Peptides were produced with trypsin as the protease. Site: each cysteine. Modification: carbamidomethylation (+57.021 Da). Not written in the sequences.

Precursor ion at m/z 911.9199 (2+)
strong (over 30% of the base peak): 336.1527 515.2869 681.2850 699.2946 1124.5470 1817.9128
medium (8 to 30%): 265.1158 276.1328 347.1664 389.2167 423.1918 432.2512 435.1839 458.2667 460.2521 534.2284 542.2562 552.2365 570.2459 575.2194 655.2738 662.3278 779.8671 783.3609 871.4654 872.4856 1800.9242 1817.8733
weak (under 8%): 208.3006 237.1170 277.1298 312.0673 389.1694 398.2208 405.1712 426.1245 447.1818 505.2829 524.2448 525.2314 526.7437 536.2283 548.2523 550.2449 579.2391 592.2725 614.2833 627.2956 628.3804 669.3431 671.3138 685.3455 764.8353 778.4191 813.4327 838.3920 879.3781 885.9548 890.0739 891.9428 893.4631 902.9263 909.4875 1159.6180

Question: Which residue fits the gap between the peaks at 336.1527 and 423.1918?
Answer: The difference is 87.0391, which corresponds to serine (S), residue mass 87.0320.

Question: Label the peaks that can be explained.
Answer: y4 at 505.2829; y6 +DY at 783.3609; y9 +PML at 1124.5470; y10++ +E at 627.2956; y13++ +ASF at 779.8671; b2 +TY at 265.1158; b3 +A at 336.1527; b4 +S at 423.1918; b5 +F at 570.2459; b6 +E at 699.2946; b4-H2O at 405.1712; b5-H2O at 552.2365; b6-H2O at 681.2850; a5 at 542.2562; p-H2O++ at 902.9263; ASFE internal at 435.1839

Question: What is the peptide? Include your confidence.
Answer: TYASFEPMLDYCVVK - 99%
Likely also present: FGAIAMASSLDQIGPVSR, charge 2, m/z 910.47; its peaks: b3 at 276.1328; b4 at 389.2167; y4 at 458.2667; b5 at 460.2521; y5 at 515.2869; b7 at 662.3278